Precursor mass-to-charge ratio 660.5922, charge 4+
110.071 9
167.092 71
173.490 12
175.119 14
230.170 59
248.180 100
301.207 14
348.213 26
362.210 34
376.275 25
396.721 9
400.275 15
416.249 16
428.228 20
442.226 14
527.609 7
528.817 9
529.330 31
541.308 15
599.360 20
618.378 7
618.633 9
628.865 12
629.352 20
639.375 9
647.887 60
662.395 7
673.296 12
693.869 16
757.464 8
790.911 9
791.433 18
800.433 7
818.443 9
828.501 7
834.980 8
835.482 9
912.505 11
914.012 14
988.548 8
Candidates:
#1 [+229.1629]-WLH[+57.0215]C[+57.0215]MTDDPPTTK[+229.1629]PPTAR [low, 40%]
#2 other [low, 60%]
Ions assigned: imm. H at 110.071, y1 at 175.119, intact tag at 230.170, b3^2 at 362.210, b1 at 416.249, b4^2 at 442.226, b2 at 529.330, y5 at 541.308, y9^2 at 599.360, y10-NH3^2 at 639.375, y10^2 at 647.887, b8^2 at 673.296

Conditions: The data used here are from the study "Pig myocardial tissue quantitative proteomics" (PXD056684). The sample derives from Sus scrofa domesticus. Sample details: strain: Large White; material: myocardial tissue. Digested with trypsin. The instrument in this experiment was Orbitrap Fusion; ions were fragmented by HCD.